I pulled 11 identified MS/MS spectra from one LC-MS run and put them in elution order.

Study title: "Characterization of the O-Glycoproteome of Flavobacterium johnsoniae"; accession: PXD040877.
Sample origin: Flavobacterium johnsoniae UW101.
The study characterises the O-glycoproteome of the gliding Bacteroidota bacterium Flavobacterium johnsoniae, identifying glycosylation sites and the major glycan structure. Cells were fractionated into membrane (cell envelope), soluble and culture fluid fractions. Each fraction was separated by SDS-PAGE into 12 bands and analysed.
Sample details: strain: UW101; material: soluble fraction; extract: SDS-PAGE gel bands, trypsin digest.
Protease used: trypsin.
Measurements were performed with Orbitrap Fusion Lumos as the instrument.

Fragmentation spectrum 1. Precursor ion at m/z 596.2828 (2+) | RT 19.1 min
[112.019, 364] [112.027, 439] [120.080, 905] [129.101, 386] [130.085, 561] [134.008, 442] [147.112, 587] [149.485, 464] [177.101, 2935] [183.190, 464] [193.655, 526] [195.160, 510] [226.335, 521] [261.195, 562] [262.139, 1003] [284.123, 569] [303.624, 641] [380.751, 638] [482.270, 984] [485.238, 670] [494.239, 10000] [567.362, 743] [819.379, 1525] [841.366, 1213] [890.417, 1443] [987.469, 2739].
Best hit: GFPADKNAEDK
Confidence: almost certain, 99%
Could also be: none
Formula: C51H78N14O19 | Theoretical neutral mass: 1190.5568 Da | Precursor error: -4.8 ppm | Cleavages seen: 5 of 10 | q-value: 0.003
Peak identities:
| m/z | ion |
|---|---|
| 147.11 | y(1) |
| 262.14 | y(2) |
| 819.38 | y(7) |
| 890.42 | y(8) |
| 987.47 | y(9) |
| 494.24 | y(9)^2 |
| 129.10 | y(1)-18 |
| 130.09 | y(1)-17 |
| 485.24 | y(9)-18^2 |
| 177.10 | a(2) |
| 284.12 | internal-PAD |
| 120.08 | immonium F |

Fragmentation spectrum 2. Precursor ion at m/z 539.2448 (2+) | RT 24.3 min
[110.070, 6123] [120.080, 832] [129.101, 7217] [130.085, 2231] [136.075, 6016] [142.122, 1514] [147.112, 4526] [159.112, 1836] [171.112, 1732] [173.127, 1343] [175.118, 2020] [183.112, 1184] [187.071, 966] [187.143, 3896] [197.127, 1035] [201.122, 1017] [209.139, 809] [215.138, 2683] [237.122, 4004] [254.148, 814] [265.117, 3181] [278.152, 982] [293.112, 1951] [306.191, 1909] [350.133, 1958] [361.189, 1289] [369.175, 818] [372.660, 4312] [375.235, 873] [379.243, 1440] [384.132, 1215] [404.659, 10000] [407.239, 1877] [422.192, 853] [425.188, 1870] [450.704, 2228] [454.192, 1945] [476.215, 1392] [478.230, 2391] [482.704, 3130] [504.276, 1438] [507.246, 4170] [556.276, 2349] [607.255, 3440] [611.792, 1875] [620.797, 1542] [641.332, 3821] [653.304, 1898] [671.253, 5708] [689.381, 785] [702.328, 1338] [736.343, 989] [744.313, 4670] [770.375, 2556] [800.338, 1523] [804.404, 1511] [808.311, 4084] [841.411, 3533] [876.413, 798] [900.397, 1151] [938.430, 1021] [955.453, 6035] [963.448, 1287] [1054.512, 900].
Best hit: LGVHMDM[Oxidation]MK
Confidence: almost certain, 98%
Could also be: none
Formula: C44H76N12O13S3 | Theoretical neutral mass: 1076.4817 Da | Precursor error: -6.2 ppm | Cleavages seen: 7 of 8 | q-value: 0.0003
Peak identities:
| m/z | ion |
|---|---|
| 147.11 | y(1) |
| 278.15 | y(2) |
| 425.19 | y(3) |
| 671.25 | y(5) |
| 808.31 | y(6) |
| 404.66 | y(6)^2 |
| 454.19 | y(7)^2 |
| 482.70 | y(8)^2 |
| 171.11 | b(2) |
| 407.24 | b(4) |
| 653.30 | b(6) |
| 800.34 | b(7) |
| 129.10 | y(1)-18 |
| 130.09 | y(1)-17 |
| 361.19 | y(3)-64 |
| 476.22 | y(4)-64 |
| 607.26 | y(5)-64 |
| 744.31 | y(6)-64 |
| 372.66 | y(6)-64^2 |
| 422.19 | y(7)-64^2 |
| 900.40 | y(8)-64 |
| 450.70 | y(8)-64^2 |
| 736.34 | b(7)-64 |
| 379.24 | a(4) |
| 507.25 | p-64^2 |
| 384.13 | internal-HMD |
| 110.07 | immonium H |

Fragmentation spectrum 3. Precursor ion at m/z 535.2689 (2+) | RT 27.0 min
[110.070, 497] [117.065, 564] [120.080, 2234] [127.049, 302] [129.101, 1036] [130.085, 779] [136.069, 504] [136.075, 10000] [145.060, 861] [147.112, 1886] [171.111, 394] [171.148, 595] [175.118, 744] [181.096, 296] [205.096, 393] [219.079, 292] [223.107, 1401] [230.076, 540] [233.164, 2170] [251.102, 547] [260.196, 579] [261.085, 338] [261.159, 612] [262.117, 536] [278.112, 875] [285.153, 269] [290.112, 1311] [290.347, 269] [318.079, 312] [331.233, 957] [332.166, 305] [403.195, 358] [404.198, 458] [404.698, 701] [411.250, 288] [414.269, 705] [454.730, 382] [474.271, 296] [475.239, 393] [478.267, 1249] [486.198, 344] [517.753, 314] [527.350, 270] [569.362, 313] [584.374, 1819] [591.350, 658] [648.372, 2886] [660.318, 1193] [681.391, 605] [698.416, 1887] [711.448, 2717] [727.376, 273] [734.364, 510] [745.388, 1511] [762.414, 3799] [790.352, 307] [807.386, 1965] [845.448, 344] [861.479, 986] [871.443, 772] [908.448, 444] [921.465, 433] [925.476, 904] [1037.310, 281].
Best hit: GSYNGLM[Oxidation]ALK
Confidence: almost certain, 99%
Could also be: none
Formula: C46H76N12O15S | Theoretical neutral mass: 1068.5274 Da | Precursor error: -3.9 ppm | Cleavages seen: 8 of 9 | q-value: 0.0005
Peak identities:
| m/z | ion |
|---|---|
| 147.11 | y(1) |
| 260.20 | y(2) |
| 331.23 | y(3) |
| 478.27 | y(4) |
| 591.35 | y(5) |
| 648.37 | y(6) |
| 762.41 | y(7) |
| 925.48 | y(8) |
| 145.06 | b(2) |
| 129.10 | y(1)-18 |
| 130.09 | y(1)-17 |
| 414.27 | y(4)-64 |
| 527.35 | y(5)-64 |
| 584.37 | y(6)-64 |
| 698.42 | y(7)-64 |
| 745.39 | y(7)-17 |
| 861.48 | y(8)-64 |
| 908.45 | y(8)-17 |
| 454.73 | y(8)-17^2 |
| 127.05 | b(2)-18 |
| 290.11 | b(3)-18 |
| 117.07 | a(2) |
| 171.11 | internal-GL |
| 219.08 | internal-M[Oxidation]A |
| 223.11 | internal-SY-28 |
| 251.10 | internal-SY |
| 278.11 | internal-YN |
| 285.15 | internal-NGL |
| 136.08 | immonium Y |

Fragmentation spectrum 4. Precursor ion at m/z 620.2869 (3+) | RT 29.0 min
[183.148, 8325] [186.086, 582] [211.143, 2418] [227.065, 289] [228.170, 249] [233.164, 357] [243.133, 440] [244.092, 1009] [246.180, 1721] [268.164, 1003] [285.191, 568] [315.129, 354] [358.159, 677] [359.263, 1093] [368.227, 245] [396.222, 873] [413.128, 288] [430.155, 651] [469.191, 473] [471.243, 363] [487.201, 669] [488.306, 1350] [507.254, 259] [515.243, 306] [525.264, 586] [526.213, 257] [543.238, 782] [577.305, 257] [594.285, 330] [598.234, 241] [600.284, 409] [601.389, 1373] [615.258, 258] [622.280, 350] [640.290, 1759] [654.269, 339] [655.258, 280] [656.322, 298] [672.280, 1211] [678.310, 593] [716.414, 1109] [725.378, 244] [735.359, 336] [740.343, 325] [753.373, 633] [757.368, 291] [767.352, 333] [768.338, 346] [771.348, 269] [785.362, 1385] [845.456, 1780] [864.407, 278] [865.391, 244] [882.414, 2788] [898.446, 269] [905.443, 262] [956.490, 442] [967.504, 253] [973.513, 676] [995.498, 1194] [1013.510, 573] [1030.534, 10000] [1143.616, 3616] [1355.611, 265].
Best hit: DQFISSFESHYENKK
Confidence: highly likely, 90%
Could also be: none
Formula: C83H119N21O28 | Theoretical neutral mass: 1857.8533 Da | Precursor error: -7.8 ppm | Cleavages seen: 4 of 14 | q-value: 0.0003
Peak identities:
| m/z | ion |
|---|---|
| 905.44 | y(7) |
| 1355.61 | y(11) |
| 244.09 | b(2) |
| 678.31 | b(6) |
| 227.07 | b(2)-17 |

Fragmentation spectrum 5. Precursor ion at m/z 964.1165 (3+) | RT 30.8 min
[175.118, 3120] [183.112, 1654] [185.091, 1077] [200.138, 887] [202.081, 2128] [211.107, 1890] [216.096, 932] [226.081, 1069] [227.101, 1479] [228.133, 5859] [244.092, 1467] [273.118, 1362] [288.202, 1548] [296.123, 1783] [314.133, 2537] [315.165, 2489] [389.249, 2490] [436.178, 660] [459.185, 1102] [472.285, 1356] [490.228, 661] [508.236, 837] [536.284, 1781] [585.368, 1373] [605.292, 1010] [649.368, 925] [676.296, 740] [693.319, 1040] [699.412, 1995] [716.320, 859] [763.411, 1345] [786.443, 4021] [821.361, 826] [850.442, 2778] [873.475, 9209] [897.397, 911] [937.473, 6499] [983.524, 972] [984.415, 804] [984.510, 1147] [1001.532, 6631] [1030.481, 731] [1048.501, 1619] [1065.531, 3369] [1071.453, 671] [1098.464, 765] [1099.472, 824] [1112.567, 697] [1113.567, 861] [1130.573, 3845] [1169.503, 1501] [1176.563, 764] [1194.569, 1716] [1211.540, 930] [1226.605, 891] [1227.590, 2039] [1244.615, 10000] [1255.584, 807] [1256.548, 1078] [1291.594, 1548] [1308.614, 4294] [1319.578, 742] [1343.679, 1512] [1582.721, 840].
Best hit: LNSPESYKEYSNAVNEQSSNLM[Oxidation]TIR
Confidence: almost certain, 99%
Could also be: none
Formula: C121H192N34O46S | Theoretical neutral mass: 2889.3451 Da | Precursor error: -6.0 ppm | Cleavages seen: 13 of 24 | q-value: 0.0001
Peak identities:
| m/z | ion |
|---|---|
| 175.12 | y(1) |
| 288.20 | y(2) |
| 389.25 | y(3) |
| 536.28 | y(4) |
| 649.37 | y(5) |
| 763.41 | y(6) |
| 850.44 | y(7) |
| 937.47 | y(8) |
| 1065.53 | y(9) |
| 1194.57 | y(10) |
| 1308.61 | y(11) |
| 228.13 | b(2) |
| 315.17 | b(3) |
| 1582.72 | b(14) |
| 472.29 | y(4)-64 |
| 585.37 | y(5)-64 |
| 699.41 | y(6)-64 |
| 786.44 | y(7)-64 |
| 873.48 | y(8)-64 |
| 1001.53 | y(9)-64 |
| 1130.57 | y(10)-64 |
| 1176.56 | y(10)-18 |
| 1244.62 | y(11)-64 |
| 1291.59 | y(11)-17 |
| 1343.68 | y(12)-64 |
| 211.11 | b(2)-17 |
| 1030.48 | b(9)-18 |
| 200.14 | a(2) |
| 273.12 | internal-SNA |
| 296.12 | internal-SPE-18 |
| 314.13 | internal-SPE |
| 436.18 | internal-YSNA |
| 459.19 | internal-NEQS |
| 508.24 | internal-ESYK |
| 605.29 | internal-PESYK |

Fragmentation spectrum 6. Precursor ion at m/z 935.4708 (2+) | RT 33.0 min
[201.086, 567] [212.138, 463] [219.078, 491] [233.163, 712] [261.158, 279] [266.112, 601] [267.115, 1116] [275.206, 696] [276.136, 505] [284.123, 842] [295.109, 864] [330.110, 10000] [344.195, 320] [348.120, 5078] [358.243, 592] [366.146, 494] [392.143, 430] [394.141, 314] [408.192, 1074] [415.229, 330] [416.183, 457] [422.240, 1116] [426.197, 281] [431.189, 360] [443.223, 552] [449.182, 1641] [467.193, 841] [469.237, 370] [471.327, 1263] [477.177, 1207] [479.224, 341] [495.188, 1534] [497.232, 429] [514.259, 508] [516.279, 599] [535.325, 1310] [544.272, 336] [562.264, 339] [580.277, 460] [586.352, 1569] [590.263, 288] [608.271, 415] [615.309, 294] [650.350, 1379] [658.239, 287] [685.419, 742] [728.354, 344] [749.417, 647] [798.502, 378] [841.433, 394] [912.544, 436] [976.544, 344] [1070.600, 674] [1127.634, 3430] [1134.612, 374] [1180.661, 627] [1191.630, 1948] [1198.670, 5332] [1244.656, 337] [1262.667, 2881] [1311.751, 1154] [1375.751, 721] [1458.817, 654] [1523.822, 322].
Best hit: EAM[Oxidation]FIAGGTNLVDLM[Oxidation]KK
Confidence: almost certain, 99%
Could also be: none
Formula: C81H136N20O26S2 | Theoretical neutral mass: 1868.9376 Da | Precursor error: -5.6 ppm | Cleavages seen: 12 of 16 | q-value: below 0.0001
Peak identities:
| m/z | ion |
|---|---|
| 275.21 | y(2) |
| 422.24 | y(3) |
| 535.33 | y(4) |
| 650.35 | y(5) |
| 749.42 | y(6) |
| 976.54 | y(8) |
| 1134.61 | y(10) |
| 1191.63 | y(11) |
| 1262.67 | y(12) |
| 1375.75 | y(13) |
| 201.09 | b(2) |
| 348.12 | b(3) |
| 495.19 | b(4) |
| 608.27 | b(5) |
| 358.24 | y(3)-64 |
| 471.33 | y(4)-64 |
| 586.35 | y(5)-64 |
| 685.42 | y(6)-64 |
| 798.50 | y(7)-64 |
| 912.54 | y(8)-64 |
| 1127.63 | y(11)-64 |
| 1198.67 | y(12)-64 |
| 1244.66 | y(12)-18 |
| 1311.75 | y(13)-64 |
| 1458.82 | y(14)-64 |
| 284.12 | b(3)-64 |
| 330.11 | b(3)-18 |
| 431.19 | b(4)-64 |
| 477.18 | b(4)-18 |
| 544.27 | b(5)-64 |
| 590.26 | b(5)-18 |
| 615.31 | b(6)-64 |
| 467.19 | a(4) |
| 580.28 | a(5) |
| 219.08 | internal-AM[Oxidation] |
| 233.16 | internal-FI-28 |
| 261.16 | internal-FI |
| 267.12 | internal-M[Oxidation]F-28 |
| 276.14 | internal-M[Oxidation]K |
| 295.11 | internal-M[Oxidation]F |
| 366.15 | internal-AM[Oxidation]F |
| 408.19 | internal-M[Oxidation]FI |

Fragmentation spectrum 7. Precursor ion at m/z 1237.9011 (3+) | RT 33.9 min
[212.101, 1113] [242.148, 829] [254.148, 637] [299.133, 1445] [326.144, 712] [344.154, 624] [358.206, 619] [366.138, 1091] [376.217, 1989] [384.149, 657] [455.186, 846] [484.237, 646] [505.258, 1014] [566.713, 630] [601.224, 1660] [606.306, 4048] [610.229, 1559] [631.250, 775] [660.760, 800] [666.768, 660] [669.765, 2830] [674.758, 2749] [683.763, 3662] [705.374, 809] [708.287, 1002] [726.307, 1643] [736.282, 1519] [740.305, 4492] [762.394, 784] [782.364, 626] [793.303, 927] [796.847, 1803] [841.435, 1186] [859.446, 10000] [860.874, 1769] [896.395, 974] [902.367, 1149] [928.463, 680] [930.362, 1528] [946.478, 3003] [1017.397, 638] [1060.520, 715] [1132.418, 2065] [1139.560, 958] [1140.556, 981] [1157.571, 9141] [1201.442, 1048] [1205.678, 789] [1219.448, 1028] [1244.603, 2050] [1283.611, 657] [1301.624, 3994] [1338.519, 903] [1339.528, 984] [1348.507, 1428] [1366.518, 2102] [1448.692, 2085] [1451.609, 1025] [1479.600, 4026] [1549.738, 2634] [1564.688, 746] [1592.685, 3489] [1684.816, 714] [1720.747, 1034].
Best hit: FAGC[Carbamidomethyl]YHGHSDSFLIQAGSGAVTFGSPNSPGVTEGTAK
Confidence: almost certain, 99%
Could also be: none
Formula: C162H239N45O54S | Theoretical neutral mass: 3710.7060 Da | Precursor error: -6.6 ppm | Cleavages seen: 24 of 36 | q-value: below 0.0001
Peak identities:
| m/z | ion |
|---|---|
| 376.22 | y(4) |
| 505.26 | y(5) |
| 606.31 | y(6) |
| 705.37 | y(7) |
| 762.39 | y(8) |
| 859.45 | y(9) |
| 946.48 | y(10) |
| 1060.52 | y(11) |
| 1157.57 | y(12) |
| 1244.60 | y(13) |
| 1301.62 | y(14) |
| 1448.69 | y(15) |
| 1549.74 | y(16) |
| 736.28 | b(6) |
| 793.30 | b(7) |
| 930.36 | b(8) |
| 1017.40 | b(9) |
| 1132.42 | b(10) |
| 566.71 | b(10)^2 |
| 1219.45 | b(11) |
| 610.23 | b(11)^2 |
| 1366.52 | b(12) |
| 683.76 | b(12)^2 |
| 1479.60 | b(13) |
| 740.31 | b(13)^2 |
| 1592.69 | b(14) |
| 796.85 | b(14)^2 |
| 1720.75 | b(15) |
| 860.87 | b(15)^2 |
| 896.40 | b(16)^2 |
| 358.21 | y(4)-18 |
| 841.44 | y(9)-18 |
| 928.46 | y(10)-18 |
| 1139.56 | y(12)-18 |
| 1283.61 | y(14)-18 |
| 1201.44 | b(11)-18 |
| 601.22 | b(11)-18^2 |
| 1348.51 | b(12)-18 |
| 674.76 | b(12)-18^2 |
| 708.29 | a(6) |
| 902.37 | a(8) |
| 1338.52 | a(12) |
| 1451.61 | a(13) |
| 1564.69 | a(14) |
| 212.10 | internal-PN |
| 242.15 | internal-IQ |
| 254.15 | internal-PGV |
| 299.13 | internal-SPN |
| 344.15 | internal-QAGS |
| 484.24 | internal-PGVTE |
| 1140.56 | y(12)-18 13C |
| 1339.53 | a(12) 13C |

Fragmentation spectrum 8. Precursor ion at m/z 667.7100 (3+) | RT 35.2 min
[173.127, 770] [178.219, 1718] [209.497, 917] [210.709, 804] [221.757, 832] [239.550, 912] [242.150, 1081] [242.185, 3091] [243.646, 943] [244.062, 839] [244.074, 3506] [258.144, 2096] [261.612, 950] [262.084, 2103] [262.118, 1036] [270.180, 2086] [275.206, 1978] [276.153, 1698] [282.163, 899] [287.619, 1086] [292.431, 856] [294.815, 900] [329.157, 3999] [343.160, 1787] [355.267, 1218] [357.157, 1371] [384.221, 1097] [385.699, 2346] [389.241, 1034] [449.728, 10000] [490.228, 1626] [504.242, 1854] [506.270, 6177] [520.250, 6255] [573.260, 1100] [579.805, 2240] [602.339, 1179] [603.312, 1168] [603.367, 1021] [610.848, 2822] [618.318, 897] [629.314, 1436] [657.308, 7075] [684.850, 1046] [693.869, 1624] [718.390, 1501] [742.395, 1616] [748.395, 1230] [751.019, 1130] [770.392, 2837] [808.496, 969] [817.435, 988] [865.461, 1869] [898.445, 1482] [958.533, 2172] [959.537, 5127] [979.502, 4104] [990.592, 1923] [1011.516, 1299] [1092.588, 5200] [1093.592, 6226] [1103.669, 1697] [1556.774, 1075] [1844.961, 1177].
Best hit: RSFEHLQLFLNEVLKK
Confidence: highly likely, 90%
Could also be: none
Formula: C93H149N25O24 | Theoretical neutral mass: 2000.1207 Da | Precursor error: -6.3 ppm | Cleavages seen: 7 of 15 | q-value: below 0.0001
Peak identities:
| m/z | ion |
|---|---|
| 275.21 | y(2) |
| 990.59 | y(8) |
| 1103.67 | y(9) |
| 520.25 | b(4) |
| 657.31 | b(5) |
| 329.16 | b(5)^2 |
| 770.39 | b(6) |
| 385.70 | b(6)^2 |
| 898.45 | b(7) |
| 449.73 | b(7)^2 |
| 506.27 | b(8)^2 |
| 579.81 | b(9)^2 |
| 684.85 | b(11)-17^2 |
| 629.31 | a(5) |
| 742.40 | a(6) |
| 343.16 | internal-NEV |
| 504.24 | internal-FLNE |
Likely also present: IKLNFDLTIEK, 2+, precursor 667.39. Ions: b(2) 242.19, y(2) 276.15, b(3) 355.27, y(3) 389.24, y(5) 603.37, y(6) 718.39, y(7) 865.46, y(8) 979.50, y(9) 1092.59

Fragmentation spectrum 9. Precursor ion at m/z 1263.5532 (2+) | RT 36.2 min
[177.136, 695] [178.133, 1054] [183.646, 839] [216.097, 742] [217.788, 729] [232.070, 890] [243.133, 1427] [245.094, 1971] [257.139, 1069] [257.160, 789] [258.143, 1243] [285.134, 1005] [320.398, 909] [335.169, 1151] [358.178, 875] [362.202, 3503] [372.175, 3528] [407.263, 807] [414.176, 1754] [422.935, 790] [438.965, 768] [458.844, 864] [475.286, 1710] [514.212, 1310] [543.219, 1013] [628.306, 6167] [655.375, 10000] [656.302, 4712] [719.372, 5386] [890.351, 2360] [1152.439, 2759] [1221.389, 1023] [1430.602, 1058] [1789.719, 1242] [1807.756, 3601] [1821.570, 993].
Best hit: IEEFHPATEDFNDFDPM[Oxidation]LSQK
Confidence: highly likely, 90%
Could also be: none
Formula: C112H160N26O39S | Theoretical neutral mass: 2525.1057 Da | Precursor error: -5.5 ppm | Cleavages seen: 6 of 20 | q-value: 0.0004
Peak identities:
| m/z | ion |
|---|---|
| 362.20 | y(3) |
| 475.29 | y(4) |
| 719.37 | y(6) |
| 243.13 | b(2) |
| 372.18 | b(3) |
| 656.30 | b(5) |
| 257.16 | y(2)-18 |
| 258.14 | y(2)-17 |
| 655.38 | y(6)-64 |
| 1789.72 | b(15)-18 |
| 628.31 | a(5) |
| 358.18 | internal-PM[Oxidation]L |
| 414.18 | internal-EFH |
| 514.21 | internal-PATED |
| 543.22 | internal-EEFH |

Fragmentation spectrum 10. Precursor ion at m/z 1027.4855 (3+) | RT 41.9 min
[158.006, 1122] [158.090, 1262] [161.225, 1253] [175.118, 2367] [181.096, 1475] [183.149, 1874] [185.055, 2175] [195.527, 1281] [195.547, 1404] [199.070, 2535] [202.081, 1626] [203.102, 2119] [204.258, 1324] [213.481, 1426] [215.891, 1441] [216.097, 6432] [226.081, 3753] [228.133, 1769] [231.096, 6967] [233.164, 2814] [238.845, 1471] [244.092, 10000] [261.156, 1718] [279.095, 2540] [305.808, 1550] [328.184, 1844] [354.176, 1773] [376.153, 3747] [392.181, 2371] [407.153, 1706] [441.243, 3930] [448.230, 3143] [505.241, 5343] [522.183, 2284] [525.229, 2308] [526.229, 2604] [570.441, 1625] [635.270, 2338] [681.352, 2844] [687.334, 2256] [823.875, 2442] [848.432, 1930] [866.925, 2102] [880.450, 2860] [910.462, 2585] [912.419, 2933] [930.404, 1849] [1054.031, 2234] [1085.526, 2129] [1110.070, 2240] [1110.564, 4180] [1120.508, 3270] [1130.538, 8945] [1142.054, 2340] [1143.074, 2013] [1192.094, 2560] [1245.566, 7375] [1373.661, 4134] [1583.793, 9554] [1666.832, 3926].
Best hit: NEYDLVLM[Oxidation]DLQM[Oxidation]PIKDGYQTTEYIR
Confidence: highly likely, 90%
Could also be: none
Formula: C135H210N32O46S2 | Theoretical neutral mass: 3079.4518 Da | Precursor error: -5.6 ppm | Cleavages seen: 10 of 24 | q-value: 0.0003
Peak identities:
| m/z | ion |
|---|---|
| 175.12 | y(1) |
| 681.35 | y(5) |
| 910.46 | y(7) |
| 1130.54 | y(9) |
| 1245.57 | y(10) |
| 1373.66 | y(11) |
| 687.33 | y(11)^2 |
| 1583.79 | y(13) |
| 244.09 | b(2) |
| 407.15 | b(3) |
| 522.18 | b(4) |
| 158.09 | y(1)-17 |
| 1666.83 | y(14)-64 |
| 226.08 | b(2)-18 |
| 216.10 | a(2) |
| 328.18 | internal-DLV |
| 376.15 | internal-LM[Oxidation]D |
| 392.18 | internal-YDL |

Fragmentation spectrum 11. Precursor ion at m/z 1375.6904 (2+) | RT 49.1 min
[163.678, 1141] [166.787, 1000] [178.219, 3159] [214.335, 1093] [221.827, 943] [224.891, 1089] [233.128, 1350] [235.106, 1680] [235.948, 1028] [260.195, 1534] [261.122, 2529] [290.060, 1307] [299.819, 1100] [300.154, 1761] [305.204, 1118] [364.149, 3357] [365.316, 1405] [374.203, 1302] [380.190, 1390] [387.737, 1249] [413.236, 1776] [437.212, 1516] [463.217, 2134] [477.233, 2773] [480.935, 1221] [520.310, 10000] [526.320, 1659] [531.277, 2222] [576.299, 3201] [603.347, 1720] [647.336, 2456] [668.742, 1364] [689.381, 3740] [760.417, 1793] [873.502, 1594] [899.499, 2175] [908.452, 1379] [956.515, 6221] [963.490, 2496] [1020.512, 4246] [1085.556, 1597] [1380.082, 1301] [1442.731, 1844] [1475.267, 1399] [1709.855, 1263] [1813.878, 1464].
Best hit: YAEVLLIAAETANELEGPGAAM[Oxidation]PYLK
Confidence: highly likely, 90%
Could also be: none
Formula: C124H196N28O40S | Theoretical neutral mass: 2749.3884 Da | Precursor error: -8.1 ppm | Cleavages seen: 10 of 25 | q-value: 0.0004
Peak identities:
| m/z | ion |
|---|---|
| 260.20 | y(2) |
| 520.31 | y(4) |
| 963.49 | y(9) |
| 1020.51 | y(10) |
| 235.11 | b(2) |
| 364.15 | b(3) |
| 463.22 | b(4) |
| 576.30 | b(5) |
| 689.38 | b(6) |
| 873.50 | b(8) |
| 603.35 | y(5)-64 |
| 956.52 | y(10)-64 |
| 1085.56 | y(11)-64 |
| 1813.88 | y(18)-64 |
| 300.15 | internal-AEV |
| 374.20 | internal-PYL |
| 413.24 | internal-AEVL |